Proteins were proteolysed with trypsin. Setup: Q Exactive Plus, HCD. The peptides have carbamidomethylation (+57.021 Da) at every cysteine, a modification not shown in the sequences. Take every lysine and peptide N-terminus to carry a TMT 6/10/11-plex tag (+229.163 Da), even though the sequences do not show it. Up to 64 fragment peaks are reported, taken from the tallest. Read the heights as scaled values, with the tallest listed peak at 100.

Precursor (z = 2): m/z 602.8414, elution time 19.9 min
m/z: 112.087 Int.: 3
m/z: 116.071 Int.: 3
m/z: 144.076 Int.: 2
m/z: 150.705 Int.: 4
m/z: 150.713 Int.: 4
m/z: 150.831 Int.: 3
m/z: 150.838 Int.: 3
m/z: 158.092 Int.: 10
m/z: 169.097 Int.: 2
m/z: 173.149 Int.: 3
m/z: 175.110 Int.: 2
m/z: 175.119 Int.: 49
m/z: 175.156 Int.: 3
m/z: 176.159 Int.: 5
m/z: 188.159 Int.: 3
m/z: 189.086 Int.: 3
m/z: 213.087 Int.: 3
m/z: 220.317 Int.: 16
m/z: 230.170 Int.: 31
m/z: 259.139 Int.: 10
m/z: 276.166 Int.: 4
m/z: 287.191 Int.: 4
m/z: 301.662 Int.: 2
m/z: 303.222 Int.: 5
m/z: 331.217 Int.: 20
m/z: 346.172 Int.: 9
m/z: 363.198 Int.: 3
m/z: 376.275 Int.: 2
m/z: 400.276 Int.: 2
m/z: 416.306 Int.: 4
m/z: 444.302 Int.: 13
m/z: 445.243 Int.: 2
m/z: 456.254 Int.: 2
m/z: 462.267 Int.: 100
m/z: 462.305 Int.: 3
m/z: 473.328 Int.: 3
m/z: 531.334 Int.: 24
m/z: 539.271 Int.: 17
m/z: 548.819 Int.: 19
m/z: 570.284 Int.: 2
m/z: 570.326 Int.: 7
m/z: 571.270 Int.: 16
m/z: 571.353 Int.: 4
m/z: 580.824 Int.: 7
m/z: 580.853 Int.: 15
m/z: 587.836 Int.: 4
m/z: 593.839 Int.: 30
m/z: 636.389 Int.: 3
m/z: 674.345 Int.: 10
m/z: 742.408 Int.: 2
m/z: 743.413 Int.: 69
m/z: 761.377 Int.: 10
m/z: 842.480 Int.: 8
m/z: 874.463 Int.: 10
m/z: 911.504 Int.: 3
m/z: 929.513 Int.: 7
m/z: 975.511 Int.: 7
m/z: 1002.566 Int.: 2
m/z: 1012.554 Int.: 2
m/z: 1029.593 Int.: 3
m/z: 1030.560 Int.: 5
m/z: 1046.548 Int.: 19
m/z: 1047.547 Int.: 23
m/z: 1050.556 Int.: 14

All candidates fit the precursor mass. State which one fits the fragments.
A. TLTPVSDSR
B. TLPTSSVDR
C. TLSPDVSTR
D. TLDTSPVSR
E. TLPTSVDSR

The answer is C. The b and y ion matches total 6 for A, 6 for B, 14 for C, 6 for D and 6 for E.

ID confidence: firm, 99%
Marked peaks: [(112.087, "imm. R-NH3"), (158.092, "y1-NH3"), (175.119, "y1"), (189.086, "internal-ST"), (213.087, "internal-PD"), (230.170, "cleaved tag"), (259.139, "y2-NH3"), (276.166, "y2"), (303.222, "a1"), (331.217, "b1"), (346.172, "y3-NH3"), (363.198, "y3"), (416.306, "a2"), (444.302, "b2"), (445.243, "y4-NH3"), (462.267, "y4"), (531.334, "b3"), (593.839, "prec-H2O^2+"), (674.345, "y6"), (743.413, "b5"), (761.377, "y7"), (842.480, "b6"), (874.463, "y8"), (911.504, "b7-H2O"), (929.513, "b7"), (1002.566, "a8"), (1012.554, "b8-H2O"), (1030.560, "b8")]